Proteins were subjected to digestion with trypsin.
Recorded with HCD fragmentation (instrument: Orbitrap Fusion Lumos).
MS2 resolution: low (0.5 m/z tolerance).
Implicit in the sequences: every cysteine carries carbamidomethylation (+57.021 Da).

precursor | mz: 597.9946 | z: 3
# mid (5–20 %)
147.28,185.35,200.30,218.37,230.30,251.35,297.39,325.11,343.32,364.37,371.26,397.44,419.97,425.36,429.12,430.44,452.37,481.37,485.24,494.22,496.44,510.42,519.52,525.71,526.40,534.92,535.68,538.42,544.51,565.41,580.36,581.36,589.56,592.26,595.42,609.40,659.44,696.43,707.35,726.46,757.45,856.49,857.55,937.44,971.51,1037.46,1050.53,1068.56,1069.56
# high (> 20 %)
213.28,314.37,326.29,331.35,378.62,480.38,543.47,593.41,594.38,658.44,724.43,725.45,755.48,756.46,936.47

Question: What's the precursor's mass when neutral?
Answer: 1790.962 Da, found by subtracting 1.00728 from the m/z and multiplying the difference by 3.

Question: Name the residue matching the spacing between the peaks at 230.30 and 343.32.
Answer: Here the gap is 113.02, a match for leucine or isoleucine (L/I) with its residue mass of 113.08.

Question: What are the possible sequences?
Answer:
  TQIHIMPDTPDIVLAK, secure

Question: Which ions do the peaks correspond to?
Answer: 147.28 [y1], 200.30 [y2-18], 213.28 [b2-17], 218.37 [y2], 230.30 [b2], 297.39 [b5^2+], 314.37 [y3-17], 326.29 [b3-17], 331.35 [y3], 343.32 [b3], 378.62 [y7^2+], 429.12 [y8^2+], 430.44 [y4], 452.37 [a4], 480.38 [b4], 481.37 [b4 isotope], 510.42 [b9-18^2+], 519.52 [b9^2+], 534.92 [y10^2+], 543.47 [y5], 544.51 [y5 isotope], 565.41 [a5], 592.26 [p-18^3+], 593.41 [b5], 594.38 [b5 isotope], 658.44 [y6], 659.44 [y6 isotope], 696.43 [a6], 707.35 [b6-17], 724.43 [b6], 755.48 [y7], 756.46 [y7 isotope], 856.49 [y8], 857.55 [y8 isotope], 936.47 [b8], 937.44 [b8 isotope], 971.51 [y9], 1037.46 [b9], 1068.56 [y10], 1069.56 [y10 isotope]

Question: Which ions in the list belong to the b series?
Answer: b2, b3, b4, b5, b6, b8 and b9.